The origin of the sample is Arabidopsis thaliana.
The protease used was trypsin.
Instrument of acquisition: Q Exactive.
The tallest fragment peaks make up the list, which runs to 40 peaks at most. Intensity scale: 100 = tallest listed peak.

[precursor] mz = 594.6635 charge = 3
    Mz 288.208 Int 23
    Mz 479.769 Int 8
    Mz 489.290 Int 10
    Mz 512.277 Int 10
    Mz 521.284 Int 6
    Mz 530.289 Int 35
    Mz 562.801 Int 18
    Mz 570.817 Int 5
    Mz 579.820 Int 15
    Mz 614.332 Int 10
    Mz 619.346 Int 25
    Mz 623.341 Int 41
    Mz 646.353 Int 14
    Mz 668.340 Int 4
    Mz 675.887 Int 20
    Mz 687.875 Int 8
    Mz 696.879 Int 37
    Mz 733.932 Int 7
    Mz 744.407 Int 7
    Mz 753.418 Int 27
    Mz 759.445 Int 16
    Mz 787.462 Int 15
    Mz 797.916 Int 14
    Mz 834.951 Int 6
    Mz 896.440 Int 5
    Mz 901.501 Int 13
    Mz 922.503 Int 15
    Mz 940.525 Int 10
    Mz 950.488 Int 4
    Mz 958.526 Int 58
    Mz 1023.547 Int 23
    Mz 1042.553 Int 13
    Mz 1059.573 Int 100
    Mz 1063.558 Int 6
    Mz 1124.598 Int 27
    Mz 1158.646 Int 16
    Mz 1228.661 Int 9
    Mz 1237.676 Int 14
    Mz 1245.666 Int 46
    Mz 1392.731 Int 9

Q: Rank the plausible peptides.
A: LYLFSVTGNGLQWKR
How sure: 99%

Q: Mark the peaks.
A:
479.769  y8^2
489.290  y3
521.284  y9-18^2
530.289  y9^2
570.817  y10-18^2
579.820  y10^2
614.332  y11-18^2
623.341  y11^2
687.875  y12-18^2
696.879  y12^2
744.407  y13-18^2
753.418  y13^2
787.462  y6
834.951  y14^2
901.501  y7
958.526  y8
1042.553  y9-17
1059.573  y9
1158.646  y10
1228.661  y11-17
1245.666  y11
1392.731  y12

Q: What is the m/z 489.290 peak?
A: At m/z 489.290: y3, corresponding to the last 3 residues (WKR), charge 1+.

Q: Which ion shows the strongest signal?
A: The peak at m/z 1059.573 is the ion y9, which here means the last 9 residues (TGNGLQWKR), charge 1+.

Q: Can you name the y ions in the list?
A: y3, y6, y7, y8, y9, y10, y11, y12, y13 and y14.